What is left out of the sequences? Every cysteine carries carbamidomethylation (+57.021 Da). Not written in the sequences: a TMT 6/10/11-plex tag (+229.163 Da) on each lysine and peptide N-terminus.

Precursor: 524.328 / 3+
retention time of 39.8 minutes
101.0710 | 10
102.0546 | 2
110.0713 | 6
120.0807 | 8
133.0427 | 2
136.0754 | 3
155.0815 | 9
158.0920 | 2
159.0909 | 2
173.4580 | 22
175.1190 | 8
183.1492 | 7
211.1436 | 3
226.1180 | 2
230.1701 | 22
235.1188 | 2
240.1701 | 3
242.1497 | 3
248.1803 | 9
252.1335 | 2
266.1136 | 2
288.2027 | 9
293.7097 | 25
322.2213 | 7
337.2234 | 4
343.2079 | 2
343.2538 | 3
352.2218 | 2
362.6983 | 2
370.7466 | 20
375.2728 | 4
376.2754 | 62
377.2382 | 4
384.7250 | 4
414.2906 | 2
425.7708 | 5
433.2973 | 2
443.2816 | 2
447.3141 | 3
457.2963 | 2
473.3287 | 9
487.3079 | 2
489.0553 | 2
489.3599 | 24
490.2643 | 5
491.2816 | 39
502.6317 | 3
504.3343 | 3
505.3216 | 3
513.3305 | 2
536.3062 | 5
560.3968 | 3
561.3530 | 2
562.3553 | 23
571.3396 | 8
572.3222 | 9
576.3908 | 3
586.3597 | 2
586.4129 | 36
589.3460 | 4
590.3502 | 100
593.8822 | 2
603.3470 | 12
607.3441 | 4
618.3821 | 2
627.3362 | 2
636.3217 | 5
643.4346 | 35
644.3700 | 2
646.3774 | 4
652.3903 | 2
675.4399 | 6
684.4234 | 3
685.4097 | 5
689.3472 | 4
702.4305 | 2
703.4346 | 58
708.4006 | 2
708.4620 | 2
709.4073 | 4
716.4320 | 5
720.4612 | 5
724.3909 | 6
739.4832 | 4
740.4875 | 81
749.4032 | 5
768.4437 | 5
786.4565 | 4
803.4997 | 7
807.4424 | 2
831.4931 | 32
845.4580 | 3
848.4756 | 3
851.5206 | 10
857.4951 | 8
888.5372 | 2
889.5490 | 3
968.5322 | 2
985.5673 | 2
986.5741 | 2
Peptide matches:
#1 FNVIQPGPIK | 0.99
Theoretical neutral mass: 1569.9648 Da
Intensity explained: 70%
Backbone bonds with an ion: 9 of 9
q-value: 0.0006
Source protein: 2,4-dienoyl-CoA reductase [(3E)-enoyl-CoA-producing], mitochondrial (DECR1, Q16698)
Organism: Homo sapiens
Neutral mass: 1569.962 Da
Stretches of unproven order: none
Labelled peaks: 376.2754 y1 +K; 489.3599 y2 +I; 586.4129 y3 +P; 293.7097 y3++; 643.4346 y4 +G; 322.2213 y4++; 740.4875 y5 +P; 370.7466 y5++; 377.2382 b1 +F; 491.2816 b2 +N; 590.3502 b3 +V; 703.4346 b4 +I; 831.4931 b5 +Q; 985.5673 b7 +PG; 851.5206 y6-NH3; 968.5322 b7-NH3; 562.3553 a3; 675.4399 a4; 803.4997 a5; 155.0815 internal-PG; 183.1492 internal-PI-CO; 211.1436 internal-PI; 226.1180 internal-QP; 242.1497 internal-IQ; 252.1335 internal-PGP; 101.0710 immonium Q; 120.0807 immonium F; 230.1701 intact tag; 986.5741 b7 isotope

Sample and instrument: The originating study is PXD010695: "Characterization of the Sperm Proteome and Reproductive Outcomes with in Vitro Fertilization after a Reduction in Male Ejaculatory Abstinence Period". Source species: Homo sapiens. Experimental condition: material: sperm from semen; clinical group: normal. The proteins had been digested by trypsin. Tandem mass spectra were obtained on Orbitrap Fusion by means of HCD fragmentation.